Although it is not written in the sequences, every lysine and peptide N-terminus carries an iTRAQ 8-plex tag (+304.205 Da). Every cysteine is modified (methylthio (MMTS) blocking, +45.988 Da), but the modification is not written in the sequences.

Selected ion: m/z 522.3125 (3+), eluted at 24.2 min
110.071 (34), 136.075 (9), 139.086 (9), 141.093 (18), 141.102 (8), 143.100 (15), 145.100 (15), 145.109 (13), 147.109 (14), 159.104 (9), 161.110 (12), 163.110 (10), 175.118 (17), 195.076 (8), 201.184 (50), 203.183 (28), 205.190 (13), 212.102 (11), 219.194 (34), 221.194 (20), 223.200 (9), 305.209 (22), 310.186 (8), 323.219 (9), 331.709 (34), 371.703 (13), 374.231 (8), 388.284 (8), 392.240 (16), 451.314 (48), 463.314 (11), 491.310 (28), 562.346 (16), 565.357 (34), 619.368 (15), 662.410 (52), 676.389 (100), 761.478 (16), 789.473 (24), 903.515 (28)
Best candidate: SVAGGLNPNK (confidence 99%)
Modifications: only the fixed ones
Mass error: -2.4 ppm
Intensity explained: 54%
Cleavages seen: 9 of 9
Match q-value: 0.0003
Peak annotations: 451.31 (y1), 565.36 (y2), 662.41 (y3), 331.71 (y3^2), 392.24 (b1), 491.31 (b2), 562.35 (b3), 619.37 (b4), 676.39 (b5), 789.47 (b6), 903.52 (b7), 463.31 (a2), 761.48 (a6), 212.10 (internal-NP), 305.21 (whole tag)

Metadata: Sample from Triticum aestivum. Sample details: strain: near-isogenic line pair qDSI.4B.1-8; material: flag leaf; time: 7 days after anthesis; fraction: 8. Proteolytic enzyme: trypsin. Measured on Q Exactive HF.